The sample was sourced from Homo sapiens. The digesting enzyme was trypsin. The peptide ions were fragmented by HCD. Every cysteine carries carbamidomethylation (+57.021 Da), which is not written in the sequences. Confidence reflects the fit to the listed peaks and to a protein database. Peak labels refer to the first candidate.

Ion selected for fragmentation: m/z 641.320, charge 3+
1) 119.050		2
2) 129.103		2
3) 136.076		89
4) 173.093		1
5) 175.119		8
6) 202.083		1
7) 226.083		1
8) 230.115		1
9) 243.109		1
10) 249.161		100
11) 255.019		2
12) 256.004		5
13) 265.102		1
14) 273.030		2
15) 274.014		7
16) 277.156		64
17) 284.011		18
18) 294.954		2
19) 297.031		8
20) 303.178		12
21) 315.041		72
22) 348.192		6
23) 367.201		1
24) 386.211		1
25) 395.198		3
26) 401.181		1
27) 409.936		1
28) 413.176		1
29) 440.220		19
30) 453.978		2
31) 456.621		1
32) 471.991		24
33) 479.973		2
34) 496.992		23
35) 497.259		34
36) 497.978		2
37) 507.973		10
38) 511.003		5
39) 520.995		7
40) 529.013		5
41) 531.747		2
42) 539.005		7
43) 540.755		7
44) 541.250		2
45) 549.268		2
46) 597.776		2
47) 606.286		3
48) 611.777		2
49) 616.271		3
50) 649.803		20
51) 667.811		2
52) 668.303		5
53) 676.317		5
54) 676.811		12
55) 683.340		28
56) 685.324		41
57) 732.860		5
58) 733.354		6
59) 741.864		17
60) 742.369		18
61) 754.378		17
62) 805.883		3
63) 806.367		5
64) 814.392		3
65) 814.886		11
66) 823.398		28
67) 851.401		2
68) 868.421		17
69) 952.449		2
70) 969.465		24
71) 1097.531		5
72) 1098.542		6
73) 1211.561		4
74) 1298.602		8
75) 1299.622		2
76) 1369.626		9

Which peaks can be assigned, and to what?
175.12 = y1 +R, 303.18 = y2 +Q, 497.26 = y4 +GH, 683.34 = y5 +W, 754.38 = y6 +A, 868.42 = y7 +N, 969.47 = y8 +T, 1097.53 = y9 +Q, 549.27 = y9^2, 1211.56 = y10 +N, 606.29 = y10^2, 1298.60 = y11 +S, 649.80 = y11^2, 1369.63 = y12 +A, 685.32 = y12^2, 741.86 = y13^2 +L, 823.40 = y14^2 +Y, 277.16 = b2 +YL, 440.22 = b3 +Y, 851.40 = y7-17, 952.45 = y8-17, 540.76 = y9-17^2, 597.78 = y10-17^2, 676.32 = y12-18^2, 676.81 = y12-17^2, 732.86 = y13-18^2, 733.35 = y13-17^2, 814.39 = y14-18^2, 814.89 = y14-17^2, 249.16 = a2, 202.08 = internal SN, 230.12 = internal QT, 243.11 = internal NQ, 348.19 = internal YLA, 401.18 = internal ASNQ, 136.08 = Y immonium, 742.37 = y13^2 M+1, 1098.54 = y9 M+1

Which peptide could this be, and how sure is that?
1) YLYLASNQTNAWGHQR	0.99

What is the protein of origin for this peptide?
Amine oxidase [copper-containing] 2 (AOC2, O75106), residues 582 to 597.